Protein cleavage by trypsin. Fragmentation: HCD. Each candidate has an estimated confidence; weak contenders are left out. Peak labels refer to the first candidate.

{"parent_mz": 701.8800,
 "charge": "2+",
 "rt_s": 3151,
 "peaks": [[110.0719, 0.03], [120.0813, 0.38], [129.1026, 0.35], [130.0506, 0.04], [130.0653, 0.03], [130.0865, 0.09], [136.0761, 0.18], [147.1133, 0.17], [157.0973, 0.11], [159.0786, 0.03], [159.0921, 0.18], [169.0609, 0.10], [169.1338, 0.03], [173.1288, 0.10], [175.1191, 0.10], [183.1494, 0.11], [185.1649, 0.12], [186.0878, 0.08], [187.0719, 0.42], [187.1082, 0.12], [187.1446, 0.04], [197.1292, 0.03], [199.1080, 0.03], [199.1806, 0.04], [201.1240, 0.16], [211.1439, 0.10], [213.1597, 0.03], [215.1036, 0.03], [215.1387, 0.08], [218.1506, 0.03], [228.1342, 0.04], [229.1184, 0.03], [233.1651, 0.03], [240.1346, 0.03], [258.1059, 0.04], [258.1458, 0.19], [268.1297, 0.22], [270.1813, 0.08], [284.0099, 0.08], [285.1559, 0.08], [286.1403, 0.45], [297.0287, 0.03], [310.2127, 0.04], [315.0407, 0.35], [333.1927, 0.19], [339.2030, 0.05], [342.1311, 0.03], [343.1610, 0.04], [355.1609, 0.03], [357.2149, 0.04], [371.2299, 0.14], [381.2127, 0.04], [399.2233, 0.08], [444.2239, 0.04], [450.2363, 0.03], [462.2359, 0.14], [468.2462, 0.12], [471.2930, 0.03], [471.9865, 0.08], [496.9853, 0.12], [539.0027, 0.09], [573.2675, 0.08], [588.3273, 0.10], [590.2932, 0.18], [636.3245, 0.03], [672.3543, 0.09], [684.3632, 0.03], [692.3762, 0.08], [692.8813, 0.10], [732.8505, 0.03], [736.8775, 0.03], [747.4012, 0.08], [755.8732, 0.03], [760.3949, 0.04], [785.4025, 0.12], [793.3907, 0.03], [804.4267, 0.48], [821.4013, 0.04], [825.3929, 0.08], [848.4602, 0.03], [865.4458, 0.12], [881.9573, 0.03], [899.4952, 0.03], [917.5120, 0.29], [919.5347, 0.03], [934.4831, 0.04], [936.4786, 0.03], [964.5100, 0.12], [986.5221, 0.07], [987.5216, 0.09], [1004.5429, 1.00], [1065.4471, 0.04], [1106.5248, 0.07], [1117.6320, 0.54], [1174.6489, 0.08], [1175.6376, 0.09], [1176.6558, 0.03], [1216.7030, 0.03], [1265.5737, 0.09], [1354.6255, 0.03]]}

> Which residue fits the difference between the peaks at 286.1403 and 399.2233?
Taking the difference yields 113.0830, in agreement with leucine or isoleucine (L/I), residue mass 113.0841.

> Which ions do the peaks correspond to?
- 129.10: y1-H2O
- 130.09: y1-NH3
- 147.11: y1
- 157.10: internal-GV
- 159.08: a2
- 159.09: W immonium
- 169.06: b2-H2O
- 173.13: internal-IS-CO
- 185.16: internal-VI-CO
- 187.07: b2
- 187.14: internal-LT-CO
- 197.13: internal-LT-H2O
- 201.12: internal-IS
- 213.16: internal-VI
- 215.14: internal-LT
- 258.15: a3
- 268.13: b3-H2O
- 270.18: internal-GVI
- 286.14: b3
- 333.19: y2
- 357.21: internal-GVIS
- 371.23: a4
- 381.21: b4-H2O
- 399.22: b4
- 444.22: y3-H2O
- 462.24: y3
- 468.25: b5-H2O
- 573.27: y4-NH3
- 590.29: y4
- 692.88: precursor-H2O^2
- 804.43: y6
- 899.50: y7-H2O
- 917.51: y7
- 987.52: y8-NH3
- 1004.54: y8
- 1117.63: y9
- 1216.70: y10

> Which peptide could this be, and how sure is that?
Q(+0.98)GVISLTLQEWK, probability 0.99

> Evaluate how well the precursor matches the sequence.
Computed m/z 701.8825, giving -3.5 ppm error.